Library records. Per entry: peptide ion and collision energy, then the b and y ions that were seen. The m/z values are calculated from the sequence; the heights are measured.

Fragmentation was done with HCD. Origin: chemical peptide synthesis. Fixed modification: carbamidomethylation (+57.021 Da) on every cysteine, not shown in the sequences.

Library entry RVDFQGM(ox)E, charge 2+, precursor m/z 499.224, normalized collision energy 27
148.06 29 y1
256.18 3 b2
295.10 19 y2
323.67 12 b5++
352.12 19 y3
352.18 31 b6++
371.20 19 b3
425.70 6 b7++
480.18 2 y4
518.27 19 b4
627.24 2 y5
646.33 69 b5
703.35 100 b6
850.39 37 b7

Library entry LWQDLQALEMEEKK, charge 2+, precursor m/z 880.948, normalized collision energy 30
147.11 10 y1
275.21 23 y2
300.17 100 b2
404.25 15 y3
428.23 23 b3
533.29 16 y4
543.26 36 b4
609.82 3 y10++
656.34 15 b5
664.33 33 y5
667.34 3 y11++
731.37 43 y12++
784.40 8 b6
793.38 41 y6
824.41 36 y13++
855.44 15 b7
906.46 41 y7
968.52 3 b8
977.50 79 y8
1097.56 2 b9
1105.56 59 y9
1218.64 41 y10
1333.67 66 y11
1461.73 54 y12

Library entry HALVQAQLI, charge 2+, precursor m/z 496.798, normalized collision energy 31
132.10 36 y1
209.10 27 b2
245.19 47 y2
275.16 46 b5++
310.68 36 b6++
322.19 24 b3
421.26 52 b4
549.31 90 b5
620.35 70 b6
748.41 100 b7
861.49 17 b8

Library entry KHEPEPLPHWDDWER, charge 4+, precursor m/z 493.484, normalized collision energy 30
175.12 7 y1
198.11 1 b3++
246.63 3 b4++
266.16 4 b2
304.16 4 y2
311.15 14 b5++
359.68 11 b6++
395.20 11 b3
416.22 4 b7++
450.88 11 y10+++
464.75 2 b8++
490.24 15 y3
492.26 3 b4
522.22 33 y7++
526.24 2 y12+++
533.28 3 b9++
570.75 100 y8++
605.27 12 y4
621.30 8 b5
627.29 8 y9++
675.81 29 y10++
720.29 18 y5
831.44 2 b7
906.37 33 y6
1043.43 6 y7
1140.49 14 y8

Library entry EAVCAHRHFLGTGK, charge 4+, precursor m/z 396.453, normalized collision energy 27
147.11 7 y1
204.13 11 y2
305.18 5 y3
311.68 1 y6++
351.53 5 y9+++
362.20 26 y4
375.21 17 y10+++
380.21 3 y7++
428.55 100 y11+++
461.58 49 y12+++
475.29 12 y5
485.25 12 y13+++
526.79 18 y9++
562.31 24 y10++
622.36 5 y6
642.32 32 y11++
759.41 2 y7

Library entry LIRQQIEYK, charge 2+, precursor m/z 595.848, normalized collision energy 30
147.11 33 y1
227.18 3 b2
310.18 64 y2
320.20 4 b5++
376.74 4 b6++
383.28 5 b3
439.22 9 y3
441.26 6 b7++
482.76 1 y7++
511.34 2 b4
539.31 3 y8++
552.30 3 y4
639.39 16 b5
752.48 19 b6
808.42 2 y6
881.52 100 b7
964.52 5 y7
1044.58 25 b8

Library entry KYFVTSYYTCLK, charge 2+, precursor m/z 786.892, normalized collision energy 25
147.11 12 y1
260.20 10 y2
292.17 32 b2
420.23 11 y3
439.23 22 b3
521.28 20 y4
538.30 36 b4
639.35 14 b5
684.34 21 y5
713.84 3 b11++
722.84 4 y11++
726.38 8 b6
847.40 21 y6
889.45 11 b7
934.43 46 y7
1035.48 100 y8
1052.51 7 b8
1134.55 51 y9
1153.56 7 b9
1281.62 88 y10
1313.59 7 b10
1426.67 11 b11
1444.68 52 y11

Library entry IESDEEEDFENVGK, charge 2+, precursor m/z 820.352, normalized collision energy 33
147.11 11 y1
204.13 64 y2
243.13 100 b2
303.20 26 y3
330.17 10 b3
417.25 44 y4
445.19 8 b4
546.29 29 y5
574.24 4 b5
693.36 35 y6
699.29 1 y12++
703.28 3 b6
808.38 31 y7
832.32 2 b7
937.43 36 y8
947.35 3 b8
1066.47 29 y9
1195.51 17 y10
1310.54 13 y11
1397.57 51 y12
1526.61 9 y13

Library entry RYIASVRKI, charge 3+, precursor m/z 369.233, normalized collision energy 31
132.10 5 y1
258.19 2 y4++
260.20 12 y2
301.70 6 y5++
320.17 92 b2
416.30 17 y3
423.75 8 b7++
433.26 100 b3
487.80 11 b8++
504.29 20 b4
515.37 27 y4
591.32 12 b5
602.40 84 y5
673.44 44 y6
690.39 3 b6

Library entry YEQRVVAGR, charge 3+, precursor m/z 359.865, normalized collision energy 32
175.12 100 y1
232.14 12 y2
303.18 45 y3
329.21 5 y6++
393.24 76 y7++
402.25 31 y4
457.76 74 y8++
501.31 26 y5
577.27 6 b4

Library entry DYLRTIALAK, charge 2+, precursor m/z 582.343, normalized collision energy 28
147.11 55 y1
218.15 57 y2
279.10 6 b2
331.23 14 y3
381.71 3 b6++
386.76 1 y7++
402.27 12 y4
417.23 14 b7++
443.30 4 y8++
473.77 5 b8++
509.29 1 b9++
524.83 69 y9++
548.28 4 b4
616.40 5 y6
649.33 4 b5
762.41 14 b6
772.50 3 y7
833.45 71 b7
885.59 4 y8
946.54 100 b8
1017.57 99 b9

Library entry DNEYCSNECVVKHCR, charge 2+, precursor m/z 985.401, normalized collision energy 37
175.12 36 y1
230.08 100 b2
335.15 46 y2
359.12 92 b3
472.21 85 y3
522.18 16 b4
600.30 69 y4
699.37 45 y5
724.81 7 y11++
798.44 14 y6
958.47 33 y7
1087.51 15 y8
1201.56 15 y9
1288.59 24 y10

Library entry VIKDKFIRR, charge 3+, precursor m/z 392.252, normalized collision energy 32
175.12 31 y1
213.16 3 b2
296.19 1 y4++
331.22 2 y2
360.24 66 y5++
417.75 24 y6++
444.30 3 y3
481.80 100 y7++
538.34 49 y8++
591.37 5 y4
719.47 4 y5
834.49 5 y6